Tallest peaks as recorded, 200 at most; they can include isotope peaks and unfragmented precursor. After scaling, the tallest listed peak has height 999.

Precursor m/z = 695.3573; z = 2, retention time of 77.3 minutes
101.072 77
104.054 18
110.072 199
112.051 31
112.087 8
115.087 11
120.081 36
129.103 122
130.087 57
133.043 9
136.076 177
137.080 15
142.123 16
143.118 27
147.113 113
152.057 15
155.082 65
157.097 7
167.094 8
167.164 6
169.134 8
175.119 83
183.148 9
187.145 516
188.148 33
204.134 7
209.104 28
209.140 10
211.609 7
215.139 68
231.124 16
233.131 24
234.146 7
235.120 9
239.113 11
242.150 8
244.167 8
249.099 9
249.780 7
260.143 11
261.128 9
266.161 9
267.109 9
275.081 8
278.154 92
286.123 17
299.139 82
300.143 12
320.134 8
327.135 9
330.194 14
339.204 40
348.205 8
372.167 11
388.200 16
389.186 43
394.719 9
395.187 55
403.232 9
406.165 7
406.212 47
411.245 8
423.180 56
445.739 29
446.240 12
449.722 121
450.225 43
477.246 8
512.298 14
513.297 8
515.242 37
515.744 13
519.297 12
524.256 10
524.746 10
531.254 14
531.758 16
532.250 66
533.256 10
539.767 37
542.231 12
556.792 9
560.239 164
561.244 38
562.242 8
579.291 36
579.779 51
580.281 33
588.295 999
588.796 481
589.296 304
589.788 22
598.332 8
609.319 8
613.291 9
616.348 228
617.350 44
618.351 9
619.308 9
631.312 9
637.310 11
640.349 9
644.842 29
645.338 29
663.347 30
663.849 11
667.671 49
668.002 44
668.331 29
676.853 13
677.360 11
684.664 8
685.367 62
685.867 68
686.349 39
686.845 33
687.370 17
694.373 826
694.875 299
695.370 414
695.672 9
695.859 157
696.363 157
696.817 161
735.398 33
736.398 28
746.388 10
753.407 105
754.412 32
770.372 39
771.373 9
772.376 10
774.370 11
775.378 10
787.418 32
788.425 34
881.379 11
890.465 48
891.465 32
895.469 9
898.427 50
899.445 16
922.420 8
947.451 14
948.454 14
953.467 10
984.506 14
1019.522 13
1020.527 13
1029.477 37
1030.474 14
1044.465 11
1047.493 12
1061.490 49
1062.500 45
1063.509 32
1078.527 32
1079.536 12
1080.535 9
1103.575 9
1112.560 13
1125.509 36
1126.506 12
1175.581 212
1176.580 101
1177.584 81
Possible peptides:
1) TLPGMHHPIQMK (confident, 99%)
Monoisotopic mass: 1388.7057 Da | Error: -4.1 ppm | Bonds covered: 10 of 11 | Source protein: CUGBP Elav-like family member 2 (CELF2, O95319) | Species: Homo sapiens | Neutral mass: 1388.700 Da | Order not fixed by the main ion series: G4-M5
Interpreted peaks:
588.30: y10^2+
187.15: a2
588.80: y10^2+ M+1
589.30: y10^2+ M+2
616.35: y5
1175.58: y10
110.07: imm(H)
560.24: internal PGMHH
129.10: y1-H2O
147.11: y1
753.41: y6
1176.58: y10 M+1
278.15: y2
1177.58: y10 M+2
101.07: imm(Q)
215.14: b2
155.08: internal PG
130.09: y1-NH3
423.18: internal PGMH
579.78: y10-NH3^2+
1061.49: y9-NH3
890.47: y7
406.21: y3
1062.50: y9-NH3 M+1
617.35: y5 M+1
389.19: y3-NH3
339.20: internal PIQ
686.35: precursor-H2O^2+
561.24: internal PGMHH M+1
539.77: y9^2+
580.28: y10-NH3^2+ M+1
188.15: a2 M+1
686.85: precursor-H2O^2+ M+1
1078.53: y9
1063.51: y9-NH3 M+2
754.41: y6 M+1
891.47: y7 M+1
644.84: y11^2+
645.34: y11^2+ M+1
445.74: y7^2+
104.05: imm(M)
286.12: internal PGM
388.20: y3-H2O
531.76: y9-NH3^2+ M+1
984.51: b9
531.25: y9-NH3^2+
1112.56: b10
1079.54: y9 M+1
519.30: y4
446.24: y7^2+ M+1
260.14: y2-H2O
774.37: b7
637.31: b6
775.38: b7 M+1
235.12: internal HP
556.79: b10^2+
619.31: b6-H2O
618.35: y5 M+2
1080.54: y9 M+2
261.13: y2-NH3
242.15: internal IQ
348.21: internal HPI
562.24: internal PGMHH M+2
609.32: a6
406.17: internal MHH

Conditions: Sample source (organism): Homo sapiens. Experimental condition: material: cells; extract: HLA class I bound peptides (immunoprecipitation); fraction: SCX fraction 3. Fragmentation mode: HCD.